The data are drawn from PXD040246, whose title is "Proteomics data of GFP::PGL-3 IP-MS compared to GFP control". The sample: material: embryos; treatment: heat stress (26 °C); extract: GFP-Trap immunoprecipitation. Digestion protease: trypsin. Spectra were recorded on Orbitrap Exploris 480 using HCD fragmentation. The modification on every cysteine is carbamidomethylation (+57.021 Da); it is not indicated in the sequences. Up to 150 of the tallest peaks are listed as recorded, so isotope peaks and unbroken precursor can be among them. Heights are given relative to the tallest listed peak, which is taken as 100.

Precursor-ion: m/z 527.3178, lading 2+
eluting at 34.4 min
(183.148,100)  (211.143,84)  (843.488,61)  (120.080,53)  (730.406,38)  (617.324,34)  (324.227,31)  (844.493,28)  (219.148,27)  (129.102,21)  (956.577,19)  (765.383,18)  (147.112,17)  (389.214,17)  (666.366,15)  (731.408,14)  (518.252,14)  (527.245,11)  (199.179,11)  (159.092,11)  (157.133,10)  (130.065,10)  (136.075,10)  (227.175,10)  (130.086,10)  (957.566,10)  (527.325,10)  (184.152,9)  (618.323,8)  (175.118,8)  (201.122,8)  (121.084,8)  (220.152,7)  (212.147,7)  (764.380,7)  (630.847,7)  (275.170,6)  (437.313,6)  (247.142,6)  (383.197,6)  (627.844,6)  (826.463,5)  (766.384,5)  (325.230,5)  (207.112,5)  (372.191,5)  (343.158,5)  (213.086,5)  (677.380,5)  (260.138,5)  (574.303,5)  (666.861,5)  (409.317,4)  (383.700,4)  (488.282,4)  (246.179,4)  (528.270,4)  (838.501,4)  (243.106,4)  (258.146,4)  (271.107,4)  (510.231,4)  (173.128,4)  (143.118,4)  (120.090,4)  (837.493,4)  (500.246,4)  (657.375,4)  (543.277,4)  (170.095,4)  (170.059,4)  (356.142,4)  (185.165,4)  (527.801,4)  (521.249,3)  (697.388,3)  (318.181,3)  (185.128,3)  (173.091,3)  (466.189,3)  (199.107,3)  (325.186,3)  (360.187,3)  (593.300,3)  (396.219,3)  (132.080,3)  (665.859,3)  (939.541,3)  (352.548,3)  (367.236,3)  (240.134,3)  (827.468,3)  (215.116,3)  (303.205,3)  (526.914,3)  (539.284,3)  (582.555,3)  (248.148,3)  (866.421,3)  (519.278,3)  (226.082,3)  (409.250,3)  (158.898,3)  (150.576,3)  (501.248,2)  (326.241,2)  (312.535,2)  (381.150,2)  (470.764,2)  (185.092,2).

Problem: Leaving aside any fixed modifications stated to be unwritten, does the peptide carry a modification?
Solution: None.

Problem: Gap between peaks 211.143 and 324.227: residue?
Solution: Delta = 113.084; match: leucine or isoleucine (L/I) (residue mass 113.084).

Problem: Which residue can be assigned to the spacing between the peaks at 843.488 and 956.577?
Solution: Delta = 113.089; match: leucine or isoleucine (L/I) (residue mass 113.084).

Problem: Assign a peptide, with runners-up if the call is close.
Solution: PLLIVENQK - very high, 99%

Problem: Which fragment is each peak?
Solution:
* 129.102 = y1-H2O
* 130.086 = y1-NH3
* 147.112 = y1
* 183.148 = a2
* 184.152 = a2 M+1
* 199.179 = int. LL-CO
* 211.143 = b2
* 212.147 = b2 M+1
* 227.175 = int. LL
* 243.106 = int. NQ
* 258.146 = y2-NH3
* 275.170 = y2
* 324.227 = b3
* 325.230 = b3 M+1
* 326.241 = int. LIV
* 343.158 = int. VEN
* 372.191 = y3-NH3
* 389.214 = y3
* 409.317 = a4
* 437.313 = b4
* 500.246 = y4-H2O
* 501.248 = y4-H2O M+1
* 518.252 = y4
* 617.324 = y5
* 618.323 = y5 M+1
* 730.406 = y6
* 731.408 = y6 M+1
* 826.463 = y7-NH3
* 827.468 = y7-NH3 M+1
* 843.488 = y7
* 844.493 = y7 M+1
* 939.541 = y8-NH3
* 956.577 = y8

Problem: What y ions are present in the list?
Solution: y1, y2, y3, y4, y5, y6, y7 and y8.

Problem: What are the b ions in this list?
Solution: b2, b3 and b4.